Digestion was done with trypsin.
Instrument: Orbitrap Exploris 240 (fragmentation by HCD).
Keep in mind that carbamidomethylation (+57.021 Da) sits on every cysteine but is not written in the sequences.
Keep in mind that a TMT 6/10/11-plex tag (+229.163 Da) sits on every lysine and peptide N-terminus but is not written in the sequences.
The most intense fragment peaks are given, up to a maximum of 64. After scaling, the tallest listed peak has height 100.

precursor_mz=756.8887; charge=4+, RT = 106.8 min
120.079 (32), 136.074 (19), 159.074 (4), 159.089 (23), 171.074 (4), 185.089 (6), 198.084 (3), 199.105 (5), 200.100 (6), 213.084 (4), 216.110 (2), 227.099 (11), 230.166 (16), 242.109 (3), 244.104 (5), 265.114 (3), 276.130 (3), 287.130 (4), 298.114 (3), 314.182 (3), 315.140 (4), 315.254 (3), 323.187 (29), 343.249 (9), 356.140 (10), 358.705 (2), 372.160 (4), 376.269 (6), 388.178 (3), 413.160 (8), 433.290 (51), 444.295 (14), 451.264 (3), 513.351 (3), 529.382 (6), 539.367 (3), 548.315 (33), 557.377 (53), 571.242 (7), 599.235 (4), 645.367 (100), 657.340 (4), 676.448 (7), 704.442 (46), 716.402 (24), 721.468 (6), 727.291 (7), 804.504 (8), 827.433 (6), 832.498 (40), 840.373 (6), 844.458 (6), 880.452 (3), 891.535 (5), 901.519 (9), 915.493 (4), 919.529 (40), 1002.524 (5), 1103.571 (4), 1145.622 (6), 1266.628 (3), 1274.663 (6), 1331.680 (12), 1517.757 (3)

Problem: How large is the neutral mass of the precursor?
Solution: The calculation (m/z − 1.00728) × 4 returns 3023.526 Da.

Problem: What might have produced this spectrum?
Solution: ITLFQSPEEGWQLYTSAQAPDGK
Confidence in the match: almost certain

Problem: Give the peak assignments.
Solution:
ion	m/z
y1	376.269
y2	433.290
y3	548.315
y4	645.367
y4++	323.187
y5	716.402
y5++	358.705
y6	844.458
y7	915.493
y8	1002.524
y9	1103.571
y10	1266.628
b1	343.249
b2	444.295
b3	557.377
b4	704.442
b5	832.498
b6	919.529
b8	1145.622
b9	1274.663
b10	1331.680
b11	1517.757
y4-H2O++	314.182
y6-NH3	827.433
b3-H2O	539.367
b6-H2O	901.519
a1	315.254
a3	529.382
a4	676.448
a5	804.504
a6	891.535
internal SA	159.074
internal SP	185.089
internal PE-CO	199.105
internal AQ	200.100
internal PD	213.084
internal GW-CO	216.110
internal PE	227.099
internal GW	244.104
internal YT	265.114
internal FQ	276.130
internal SAQ	287.130
internal WQ	315.140
internal PEE	356.140
internal GWQ	372.160
internal TSAQ	388.178
internal PEEG	413.160
internal PEEGW	599.235
internal PEEGWQ	727.291
imm(F)	120.079
imm(Y)	136.074
imm(W)	159.089
intact tag	230.166

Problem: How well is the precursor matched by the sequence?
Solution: Computed m/z 756.8984, giving -12.8 ppm error.

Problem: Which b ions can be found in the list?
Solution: b1, b2, b3, b4, b5, b6, b8, b9, b10 and b11.

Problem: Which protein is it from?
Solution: Olfactomedin 2 (Olfm2, A0A1L1SV46), residues 45 to 67.